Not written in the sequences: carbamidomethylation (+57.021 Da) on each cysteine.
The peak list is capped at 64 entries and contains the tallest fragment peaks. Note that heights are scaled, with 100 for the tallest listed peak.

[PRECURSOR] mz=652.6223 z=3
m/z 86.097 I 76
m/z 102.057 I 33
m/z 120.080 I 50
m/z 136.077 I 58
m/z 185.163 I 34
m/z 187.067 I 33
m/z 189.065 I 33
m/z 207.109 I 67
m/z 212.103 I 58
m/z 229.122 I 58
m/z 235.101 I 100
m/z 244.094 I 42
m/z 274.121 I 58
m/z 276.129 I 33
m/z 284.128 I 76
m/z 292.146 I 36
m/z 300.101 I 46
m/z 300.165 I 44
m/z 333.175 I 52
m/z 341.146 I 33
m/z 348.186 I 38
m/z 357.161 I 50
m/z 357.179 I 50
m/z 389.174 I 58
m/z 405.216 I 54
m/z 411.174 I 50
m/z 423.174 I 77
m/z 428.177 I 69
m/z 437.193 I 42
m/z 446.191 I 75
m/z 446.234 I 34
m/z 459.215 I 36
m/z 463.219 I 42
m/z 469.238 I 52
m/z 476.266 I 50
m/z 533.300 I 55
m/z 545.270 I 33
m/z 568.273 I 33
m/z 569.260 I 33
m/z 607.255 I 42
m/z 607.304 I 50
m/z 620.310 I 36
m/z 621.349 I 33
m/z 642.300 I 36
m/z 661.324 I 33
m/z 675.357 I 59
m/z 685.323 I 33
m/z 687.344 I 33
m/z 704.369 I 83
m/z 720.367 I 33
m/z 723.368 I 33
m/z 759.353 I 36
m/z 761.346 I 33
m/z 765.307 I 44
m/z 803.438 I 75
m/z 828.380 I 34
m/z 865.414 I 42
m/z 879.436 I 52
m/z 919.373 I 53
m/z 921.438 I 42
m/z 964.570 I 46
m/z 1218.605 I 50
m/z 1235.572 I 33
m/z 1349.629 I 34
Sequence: AYLQDLVEGMDFQGPGES
Conf.: 0.90
Elemental formula: C85H126N20O31S
Monoisotopic mass: 1954.8619 Da
Mass error: -8.6 ppm
Share of listed intensity explained: 30%
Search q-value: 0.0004
Species: Homo sapiens
Measured neutral mass: 1954.845 Da
Order not shown by the fragments: A1-L6, E8-D11, F12-Q13, P15-S18
Explained peaks:
m/z 86.097 I 76 (imm(L/I))
m/z 102.057 I 33 (imm(E))
m/z 120.080 I 50 (imm(F))
m/z 136.077 I 58 (imm(Y))
m/z 185.163 I 34 (?)
m/z 187.067 I 33 (?)
m/z 189.065 I 33 (?)
m/z 207.109 I 67 (?)
m/z 212.103 I 58 (int(GPG))
m/z 229.122 I 58 (?)
m/z 235.101 I 100 (?)
m/z 244.094 I 42 (?)
m/z 274.121 I 58 (?)
m/z 276.129 I 33 (?)
m/z 284.128 I 76 (int(PGE))
m/z 292.146 I 36 (?)
m/z 300.101 I 46 (?)
m/z 300.165 I 44 (?)
m/z 333.175 I 52 (?)
m/z 341.146 I 33 (int(GPGE))
m/z 348.186 I 38 (?)
m/z 357.161 I 50 (?)
m/z 357.179 I 50 (int(LQD))
m/z 389.174 I 58 (y4)
m/z 405.216 I 54 (int(YLQ))
m/z 411.174 I 50 (?)
m/z 423.174 I 77 (?)
m/z 428.177 I 69 (y5-H2O)
m/z 437.193 I 42 (?)
m/z 446.191 I 75 (y5)
m/z 446.234 I 34 (?)
m/z 459.215 I 36 (?)
m/z 463.219 I 42 (?)
m/z 469.238 I 52 (?)
m/z 476.266 I 50 (?)
m/z 533.300 I 55 (?)
m/z 545.270 I 33 (?)
m/z 568.273 I 33 (?)
m/z 569.260 I 33 (?)
m/z 607.255 I 42 (?)
m/z 607.304 I 50 (?)
m/z 620.310 I 36 (?)
m/z 621.349 I 33 (?)
m/z 642.300 I 36 (?)
m/z 661.324 I 33 (?)
m/z 675.357 I 59 (?)
m/z 685.323 I 33 (?)
m/z 687.344 I 33 (b6-NH3)
m/z 704.369 I 83 (b6)
m/z 720.367 I 33 (?)
m/z 723.368 I 33 (?)
m/z 759.353 I 36 (?)
m/z 761.346 I 33 (?)
m/z 765.307 I 44 (?)
m/z 803.438 I 75 (b7)
m/z 828.380 I 34 (?)
m/z 865.414 I 42 (?)
m/z 879.436 I 52 (?)
m/z 919.373 I 53 (?)
m/z 921.438 I 42 (?)
m/z 964.570 I 46 (?)
m/z 1218.605 I 50 (?)
m/z 1235.572 I 33 (b11)
m/z 1349.629 I 34 (?)

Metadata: Species: Homo sapiens. Experimental condition: material: induced pluripotent stem cells; strain: 32R1-P32. Peptides were generated by digestion with trypsin. The instrument in this experiment was TripleTOF 5600.